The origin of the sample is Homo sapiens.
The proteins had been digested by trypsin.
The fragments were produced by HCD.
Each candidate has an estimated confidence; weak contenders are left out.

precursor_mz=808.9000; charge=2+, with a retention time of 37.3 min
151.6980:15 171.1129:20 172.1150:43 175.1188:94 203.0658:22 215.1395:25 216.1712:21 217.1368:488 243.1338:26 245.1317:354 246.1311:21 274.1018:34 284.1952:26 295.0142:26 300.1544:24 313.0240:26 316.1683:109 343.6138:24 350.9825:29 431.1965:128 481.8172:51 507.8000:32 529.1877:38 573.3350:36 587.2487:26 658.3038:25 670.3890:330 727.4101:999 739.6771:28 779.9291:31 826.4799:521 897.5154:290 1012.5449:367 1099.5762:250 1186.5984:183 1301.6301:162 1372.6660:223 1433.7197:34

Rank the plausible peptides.
MLADSSN[+0.9840]AVGPPTTVR
Chance of being right: 99%
Alternatives: nothing close

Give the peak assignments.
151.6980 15 unassigned
171.1129 20 AV internal
172.1150 43 unassigned
175.1188 94 y1
203.0658 22 DS internal
215.1395 25 unassigned
216.1712 21 unassigned
217.1368 488 a2
243.1338 26 unassigned
245.1317 354 b2
246.1311 21 unassigned
274.1018 34 ADS internal
284.1952 26 unassigned
295.0142 26 unassigned
300.1544 24 LAD internal
313.0240 26 unassigned
316.1683 109 b3
343.6138 24 unassigned
350.9825 29 unassigned
431.1965 128 b4
481.8172 51 unassigned
507.8000 32 unassigned
529.1877 38 unassigned
573.3350 36 y5
587.2487 26 b6-H2O
658.3038 25 unassigned
670.3890 330 y6
727.4101 999 y7
739.6771 28 unassigned
779.9291 31 unassigned
826.4799 521 y8
897.5154 290 y9
1012.5449 367 y10
1099.5762 250 y11
1186.5984 183 y12
1301.6301 162 y13
1372.6660 223 y14
1433.7197 34 unassigned